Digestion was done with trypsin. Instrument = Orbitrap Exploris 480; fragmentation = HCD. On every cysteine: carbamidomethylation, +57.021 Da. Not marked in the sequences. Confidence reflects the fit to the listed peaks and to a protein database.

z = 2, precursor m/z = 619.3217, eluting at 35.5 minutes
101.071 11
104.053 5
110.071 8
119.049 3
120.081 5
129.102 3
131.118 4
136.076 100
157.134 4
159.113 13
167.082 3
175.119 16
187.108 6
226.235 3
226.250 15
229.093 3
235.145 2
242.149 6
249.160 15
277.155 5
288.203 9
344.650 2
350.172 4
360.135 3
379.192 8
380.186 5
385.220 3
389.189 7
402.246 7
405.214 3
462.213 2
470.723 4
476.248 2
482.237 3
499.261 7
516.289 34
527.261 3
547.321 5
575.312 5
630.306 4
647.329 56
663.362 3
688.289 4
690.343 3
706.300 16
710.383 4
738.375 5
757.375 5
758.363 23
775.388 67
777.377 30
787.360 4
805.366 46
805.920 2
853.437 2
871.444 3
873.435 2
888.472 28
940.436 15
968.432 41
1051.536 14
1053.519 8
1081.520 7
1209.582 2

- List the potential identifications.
  SVYLQMNNLR
Assignment confidence: secure

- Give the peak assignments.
  * 101.071 = immonium Q
* 104.053 = immonium M
* 136.076 = immonium Y
* 159.113 = a2
* 175.119 = y1
* 187.108 = b2
* 229.093 = internal NN
* 242.149 = internal LQ
* 249.160 = internal YL-28
* 277.155 = internal YL
* 288.203 = y2
* 350.172 = b3
* 360.135 = internal MNN
* 385.220 = y3-17
* 402.246 = y3
* 405.214 = internal YLQ
* 499.261 = y4-17
* 516.289 = y4
* 630.306 = y5-17
* 647.329 = y5
* 758.363 = y6-17
* 775.388 = y6
* 871.444 = y7-17
* 888.472 = y7
* 1051.536 = y8

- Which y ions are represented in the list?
  y1, y2, y3, y4, y5, y6, y7 and y8.

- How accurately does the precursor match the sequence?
  Error +0.3 ppm vs. calculated m/z 619.3215.

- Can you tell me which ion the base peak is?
  m/z: 136.076 | Ion: immonium Y | Description: the immonium ion of tyrosine